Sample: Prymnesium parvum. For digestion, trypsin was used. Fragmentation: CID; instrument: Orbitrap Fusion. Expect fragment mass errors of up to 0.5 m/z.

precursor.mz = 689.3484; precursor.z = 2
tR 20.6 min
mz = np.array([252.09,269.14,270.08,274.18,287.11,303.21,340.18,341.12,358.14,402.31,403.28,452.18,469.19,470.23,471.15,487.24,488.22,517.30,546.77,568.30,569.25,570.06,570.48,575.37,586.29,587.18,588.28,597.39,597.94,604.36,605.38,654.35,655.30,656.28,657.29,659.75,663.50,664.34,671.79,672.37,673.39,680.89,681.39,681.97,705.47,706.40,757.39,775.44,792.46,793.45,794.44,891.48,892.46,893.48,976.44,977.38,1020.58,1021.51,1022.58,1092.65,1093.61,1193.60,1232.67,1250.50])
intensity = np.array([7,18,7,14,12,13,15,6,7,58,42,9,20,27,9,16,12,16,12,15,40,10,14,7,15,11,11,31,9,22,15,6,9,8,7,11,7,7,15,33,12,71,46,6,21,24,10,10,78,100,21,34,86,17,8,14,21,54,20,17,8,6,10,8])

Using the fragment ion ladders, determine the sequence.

Precursor: m/z 689.3484; charge: 2+; neutral mass: 1376.682 Da.

Here is the y series, read from the C-terminus and starting from water plus a proton (19.018):
y2 303.21: +284.19 = a gap (could be F + H, or H + M(+15.99), or K/Q + R, in either order)
y3 402.31: +99.10 = V
y4 517.30: +114.99 = D
y5 604.36: +87.06 = S
y6 705.47: +101.11 = T
y7 792.46: +86.99 = S
y8 891.48: +99.02 = V
y9 1020.58: +129.10 = E
Remainder from the last y ion to MH+: 357.11 = a gap of unknown composition

In the b series, reading runs from the N-terminus and begins at a proton (1.007):
b ion 287.11: +286.10 = a gap of unknown composition
b ion 358.14: +71.03 = A
b ion 487.24: +129.10 = E
b ion 586.29: +99.05 = V
b ion 976.44: +390.15 = a gap of unknown composition
End of the b ladder to MH+ - H2O: 383.24 = a gap of unknown composition

Putting the steps together: <gap 286.10>AEVSTSDV<gap 284.19>. This is not a full sequence.

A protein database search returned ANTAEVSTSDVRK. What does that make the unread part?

Gap 286.10 -> ANT (286.128)
Gap 284.19 -> RK (284.196)
The peptide's calculated mass is 1376.690 Da.

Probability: 99%
Fragment matches: y2+ +RK at 303.21, y3+ +V at 402.31, y4+ +D at 517.30, y5+ +S at 604.36, y6+ +T at 705.47, y7+ +S at 792.46, y8+ +V at 891.48, y9+ +E at 1020.58, b3+ +ANT at 287.11, b4+ +A at 358.14, b5+ +E at 487.24, b6+ +V at 586.29, b10+ at 976.44, y7-NH3+ at 775.44, b3-H2O+ at 269.14, b4-H2O+ at 340.18, b5-H2O+ at 469.19, b5-NH3+ at 470.23, b6-H2O+ at 568.30, b6-NH3+ at 569.25, b7-H2O+ at 655.30, b8-NH3+ at 757.39, b5-NH3+ M+1 at 471.15, b6-NH3+ M+1 at 570.06